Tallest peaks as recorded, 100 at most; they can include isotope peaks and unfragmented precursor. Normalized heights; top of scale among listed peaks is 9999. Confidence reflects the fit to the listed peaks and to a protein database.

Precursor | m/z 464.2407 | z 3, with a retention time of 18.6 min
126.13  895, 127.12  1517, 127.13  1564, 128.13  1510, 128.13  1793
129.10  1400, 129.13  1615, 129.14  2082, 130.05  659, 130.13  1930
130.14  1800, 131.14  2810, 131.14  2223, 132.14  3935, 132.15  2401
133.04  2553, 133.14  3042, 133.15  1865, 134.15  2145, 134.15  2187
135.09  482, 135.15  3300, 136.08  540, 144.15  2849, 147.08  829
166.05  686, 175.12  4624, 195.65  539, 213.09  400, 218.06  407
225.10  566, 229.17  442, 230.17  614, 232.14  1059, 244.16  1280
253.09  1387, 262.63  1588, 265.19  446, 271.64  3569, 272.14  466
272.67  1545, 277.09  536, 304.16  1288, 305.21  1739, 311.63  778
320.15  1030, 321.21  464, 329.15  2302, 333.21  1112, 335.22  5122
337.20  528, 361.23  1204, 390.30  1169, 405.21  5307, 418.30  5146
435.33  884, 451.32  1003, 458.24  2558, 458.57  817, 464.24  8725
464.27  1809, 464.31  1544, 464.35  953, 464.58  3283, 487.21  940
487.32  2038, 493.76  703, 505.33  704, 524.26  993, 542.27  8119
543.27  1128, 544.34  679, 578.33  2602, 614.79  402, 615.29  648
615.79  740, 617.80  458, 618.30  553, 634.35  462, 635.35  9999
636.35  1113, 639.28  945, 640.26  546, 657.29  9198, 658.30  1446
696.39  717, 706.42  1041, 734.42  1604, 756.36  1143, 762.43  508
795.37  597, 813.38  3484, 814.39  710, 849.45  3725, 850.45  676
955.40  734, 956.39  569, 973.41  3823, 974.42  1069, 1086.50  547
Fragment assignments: b3 (635.35) | y5 (657.29) | p+++ (464.24) | y4 (542.27) | y3 (405.21) | b1 (418.30) | y1 (175.12) | tag reporter (132.14) | y8 (973.41) | b5 (849.45) | y4++ (271.64) | y7 (813.38) | tag reporter (135.15) | tag reporter (133.14) | tag reporter (131.14) | b2 (578.33) | p-H2O+++ (458.24) | imm C(cam) (133.04) | tag reporter (132.15) | y5++ (329.15) | tag reporter (131.14) | tag reporter (134.15) | tag reporter (134.15) | tag reporter (129.14) | tag reporter (130.13) | tag reporter (133.15) | tag reporter (130.14) | tag reporter (128.13) | whole tag (305.21) | tag reporter (129.13) | b4 (734.42) | y4-H2O++ (262.63) | tag reporter (127.13) | tag reporter (127.12) | tag reporter (128.13) | y5 13C (658.30) | int(DH) (253.09) | y2 (304.16) | a1 (390.30) | y6 (756.36) | y4 13C (543.27) | b3 13C (636.35) | y8 13C (974.42) | a4 (706.42) | y5-H2O++ (320.15) | y4-H2O (524.26) | y5-H2O (639.28) | y8++ (487.21) | tag reporter (126.13) | p-H2O+++ 13C (458.57) | y8-H2O (955.40) | y7 13C (814.39) | b6++ (493.76) | b5 13C (850.45) | y7-H2O (795.37) | y8-NH3 (956.39) | int(DH-CO) (225.10) | y5-NH3 (640.26) | y4++ 13C (272.14) | int(C[+57.0215]G) (218.06)
Rank 1: [+304.2071]-LC[+57.0215]GVDHTER (high, 99%)
Modified residues: a TMTpro tag on the N-terminus and carbamidomethylation on C2; Molecular formula: C51[13C]7H96N16[15N]2O19S; Monoisotopic mass: 1389.6995 Da; Mass error: +0.5 ppm; Backbone bonds with an ion: 8 of 8; Protein: Protein kinase C gamma type (Prkcg, P63318); Taxon: Mus musculus; Precursor neutral mass: 1389.700 Da; Residues whose order the peaks leave open: none

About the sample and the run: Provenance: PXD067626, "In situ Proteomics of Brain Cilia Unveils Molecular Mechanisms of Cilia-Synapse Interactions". Material from Mus musculus was analysed. Proximity biotinylation with an Arl13b-TurboID knock-in mouse was used to map the proteome of primary cilia in brain and compare it with kidney cilia. Streptavidin-enriched biotinylated proteins from TurboID and control tissues were quantified by multiplexed TMTpro proteomics after high-pH fractionation. Digestion enzyme: trypsin. Ions fragmented via HCD.